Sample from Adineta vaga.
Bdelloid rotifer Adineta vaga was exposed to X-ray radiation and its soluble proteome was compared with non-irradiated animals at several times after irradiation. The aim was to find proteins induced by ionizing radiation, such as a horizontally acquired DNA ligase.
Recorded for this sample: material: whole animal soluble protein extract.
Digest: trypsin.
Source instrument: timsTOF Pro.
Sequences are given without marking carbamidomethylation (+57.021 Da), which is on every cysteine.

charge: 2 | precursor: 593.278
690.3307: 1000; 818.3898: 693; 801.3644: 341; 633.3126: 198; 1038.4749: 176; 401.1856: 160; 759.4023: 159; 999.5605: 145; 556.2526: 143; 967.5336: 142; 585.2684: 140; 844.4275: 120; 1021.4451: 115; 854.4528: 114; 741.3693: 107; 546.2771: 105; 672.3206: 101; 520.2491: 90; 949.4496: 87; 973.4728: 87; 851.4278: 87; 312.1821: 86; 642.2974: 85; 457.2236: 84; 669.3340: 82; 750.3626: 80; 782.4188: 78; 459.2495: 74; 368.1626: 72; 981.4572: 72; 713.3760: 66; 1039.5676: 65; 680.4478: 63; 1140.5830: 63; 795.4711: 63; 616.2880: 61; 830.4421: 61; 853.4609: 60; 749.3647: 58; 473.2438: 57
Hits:
  FGYQGSSFHR, high, 99%
Modified residues: none
Chemical formula: C54H72N16O15
Theoretical neutral mass: 1184.5363 Da
Bond coverage: 8 of 9
Neutral mass: 1184.541 Da
Termini: one end was not made by the enzyme
Residues the ladder does not order: H9-R10
Ions assigned: y2 = 312.18, b3 = 368.16, y7-NH3++ = 401.19, y3 = 459.25, y4 = 546.28, y5-NH3 = 616.29, y5 = 633.31, y6-H2O = 672.32, y6 = 690.33, y7-NH3 = 801.36, y7 = 818.39, y8 = 981.46, y9-NH3 = 1021.45, y9 = 1038.47